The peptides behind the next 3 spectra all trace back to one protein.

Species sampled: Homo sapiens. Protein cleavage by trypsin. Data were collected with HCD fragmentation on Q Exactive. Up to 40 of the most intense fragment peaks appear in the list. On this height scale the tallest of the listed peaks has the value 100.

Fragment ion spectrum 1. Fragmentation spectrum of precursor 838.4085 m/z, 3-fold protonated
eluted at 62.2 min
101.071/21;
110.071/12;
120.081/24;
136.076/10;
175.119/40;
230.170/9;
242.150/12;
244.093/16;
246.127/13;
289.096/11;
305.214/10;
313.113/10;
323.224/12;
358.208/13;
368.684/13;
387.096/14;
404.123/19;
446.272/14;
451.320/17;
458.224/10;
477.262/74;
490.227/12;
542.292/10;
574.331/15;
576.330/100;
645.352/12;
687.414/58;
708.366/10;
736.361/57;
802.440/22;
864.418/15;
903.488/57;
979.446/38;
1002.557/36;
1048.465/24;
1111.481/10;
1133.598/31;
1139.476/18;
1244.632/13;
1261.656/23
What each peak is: 175.119 y1 +R, 446.272 y4 +TAV, 574.331 y5 +Q, 687.414 y6 +I, 802.440 y7 +D, 903.488 y8 +T, 1002.557 y9 +V, 1133.598 y10 +M, 1261.656 y11 +Q, 477.262 b2 +[TMTpro]-GD, 576.330 b3 +V, 736.361 b4 +C[Carbamidomethyl], 864.418 b5 +Q, 979.446 b6 +D, 1139.476 b7 +C[Carbamidomethyl], 1244.632 y11-NH3, 708.366 a4, 1111.481 a7, 242.150 int IQ, 244.093 int QD, 289.096 int C[Carbamidomethyl]Q, 404.123 int C[Carbamidomethyl]QD, 458.224 int TDIQ, 101.071 imm. Q, 305.214 tag ion
Peptide call: [TMTpro]-GDVC[Carbamidomethyl]QDC[Carbamidomethyl]IQMVTDIQTAVR
How sure: confident

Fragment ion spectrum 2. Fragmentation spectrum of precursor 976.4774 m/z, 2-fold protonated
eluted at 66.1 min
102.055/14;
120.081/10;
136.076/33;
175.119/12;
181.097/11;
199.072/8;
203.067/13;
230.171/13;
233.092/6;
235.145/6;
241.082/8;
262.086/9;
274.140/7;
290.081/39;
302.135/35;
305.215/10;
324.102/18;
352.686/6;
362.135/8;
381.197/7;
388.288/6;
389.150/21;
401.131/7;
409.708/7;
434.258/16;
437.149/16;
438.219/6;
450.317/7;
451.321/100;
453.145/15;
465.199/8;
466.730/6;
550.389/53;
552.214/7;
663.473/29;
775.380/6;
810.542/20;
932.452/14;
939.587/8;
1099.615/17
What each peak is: 451.321 y1 +K[TMTpro], 550.389 y2 +V, 663.473 y3 +L, 810.542 y4 +F, 939.587 y5 +E, 1099.615 y6 +C[Carbamidomethyl], 203.067 b2 +SD, 302.135 b3 +V, 465.199 b4 +Y, 274.140 a3, 262.086 int C[Carbamidomethyl]E-CO, 290.081 int C[Carbamidomethyl]E, 324.102 int YC[Carbamidomethyl], 389.150 int C[Carbamidomethyl]EV, 437.149 int C[Carbamidomethyl]EF, 453.145 int YC[Carbamidomethyl]E, 552.214 int VYC[Carbamidomethyl]E, 102.055 imm. E, 120.081 imm. F, 136.076 imm. Y, 305.215 tag ion
Peptide call: SDVYC[Carbamidomethyl]EVC[Carbamidomethyl]EFLVK[TMTpro]
How sure: confident

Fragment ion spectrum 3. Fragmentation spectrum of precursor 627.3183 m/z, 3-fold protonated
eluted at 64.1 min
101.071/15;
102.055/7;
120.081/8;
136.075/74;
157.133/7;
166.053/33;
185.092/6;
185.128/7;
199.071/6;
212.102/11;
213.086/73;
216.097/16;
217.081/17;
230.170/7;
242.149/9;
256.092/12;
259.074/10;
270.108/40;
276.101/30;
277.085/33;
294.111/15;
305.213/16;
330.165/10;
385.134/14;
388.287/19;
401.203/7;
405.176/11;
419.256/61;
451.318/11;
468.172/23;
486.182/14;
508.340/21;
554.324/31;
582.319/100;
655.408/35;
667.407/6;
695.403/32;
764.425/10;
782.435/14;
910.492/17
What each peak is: 166.053 y1 +M[Oxidation], 294.111 y2 +Q, 419.256 b1 +[TMTpro]-N, 582.319 b2 +Y, 695.403 b3 +I, 782.435 b4 +S, 910.492 b5 +Q, 276.101 y2-H2O, 277.085 y2-NH3, 764.425 b4-H2O, 554.324 a2, 667.407 a3, 157.133 int IA-CO, 185.128 int IA, 199.071 int SE-H2O, 216.097 int SQ, 217.081 int SE, 242.149 int IQ, 330.165 int SEI, 401.203 int SEIA, 101.071 imm. Q, 102.055 imm. E, 136.075 imm. Y, 305.213 tag ion
Peptide call: [TMTpro]-NYISQYSEIAIQM[Oxidation]
How sure: confident

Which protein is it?
Prosaposin (PSAP, P07602).

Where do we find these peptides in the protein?
GDVCQDCIQMVTDIQTAVR (195-213), NYISQYSEIAIQM (243-255), SDVYCEVCEFLVK (311-323).

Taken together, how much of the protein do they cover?
The peptides include 45 of the 524 residues of the protein (9%).